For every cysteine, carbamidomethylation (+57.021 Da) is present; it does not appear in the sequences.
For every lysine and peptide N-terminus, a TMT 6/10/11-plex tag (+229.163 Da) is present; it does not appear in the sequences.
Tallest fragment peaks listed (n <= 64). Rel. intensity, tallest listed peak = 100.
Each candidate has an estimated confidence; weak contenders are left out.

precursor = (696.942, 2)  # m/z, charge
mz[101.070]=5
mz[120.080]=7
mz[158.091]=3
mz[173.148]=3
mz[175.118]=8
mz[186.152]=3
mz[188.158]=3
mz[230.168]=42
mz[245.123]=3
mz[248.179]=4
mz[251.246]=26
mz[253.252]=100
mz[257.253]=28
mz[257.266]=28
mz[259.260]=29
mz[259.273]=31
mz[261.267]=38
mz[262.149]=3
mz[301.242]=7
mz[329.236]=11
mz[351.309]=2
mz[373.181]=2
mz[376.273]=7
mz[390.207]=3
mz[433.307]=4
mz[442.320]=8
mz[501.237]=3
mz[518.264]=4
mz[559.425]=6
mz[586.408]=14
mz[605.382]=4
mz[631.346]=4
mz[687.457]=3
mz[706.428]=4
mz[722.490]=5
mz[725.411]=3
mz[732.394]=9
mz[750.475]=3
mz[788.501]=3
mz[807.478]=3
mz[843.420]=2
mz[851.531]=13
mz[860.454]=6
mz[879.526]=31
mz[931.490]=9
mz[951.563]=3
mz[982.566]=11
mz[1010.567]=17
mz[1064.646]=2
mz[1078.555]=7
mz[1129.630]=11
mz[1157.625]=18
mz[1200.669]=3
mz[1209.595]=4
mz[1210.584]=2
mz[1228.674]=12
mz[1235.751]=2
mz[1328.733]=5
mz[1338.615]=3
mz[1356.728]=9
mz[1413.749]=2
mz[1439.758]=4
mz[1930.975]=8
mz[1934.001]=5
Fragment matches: 230.168 -> whole tag, 301.242 -> a1, 329.236 -> b1, 376.273 -> y1, 442.320 -> b2, 586.408 -> y3, 605.382 -> b3, 687.457 -> y4, 706.428 -> b4, 788.501 -> y5, 807.478 -> b5, 951.563 -> y6, 1064.646 -> y7
Peptide matches:
1. VIYTTPIK (0.90)
Modified residues: only the fixed ones
Molecular formula: C61[13C]8H115N11[15N]2O16
Calculated mass: 1391.8794 Da
Explained intensity: 17%
Bonds covered: 6 of 7
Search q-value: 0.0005
Precursor neutral mass: 1391.869 Da
Residues the ladder does not order: P6-I7
Probably mixed in: KYEMFAQTLQQSR (3+, m/z 696.71): 175.118 -> y1, 262.149 -> y2, 390.207 -> y3, 518.264 -> y4, 631.346 -> y5, 732.394 -> y6, 860.454 -> y7, 879.526 -> b3, 931.490 -> y8, 1010.567 -> b4, 1078.555 -> y9, 1209.595 -> y10, 1228.674 -> b6, 1356.728 -> b7

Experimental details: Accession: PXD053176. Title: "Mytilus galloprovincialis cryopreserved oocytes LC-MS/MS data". The sample was sourced from Mytilus galloprovincialis. Recorded for this sample: material: oocytes; multiplexed conditions: seawater control, DMSO 1.5 M, ethylene glycol 1.5 M, each cryoprotectant with flash freezing or monitored slow freezing; fraction: 7. The peptides come from proteins digested with trypsin. The spectra were recorded on LTQ Orbitrap Elite.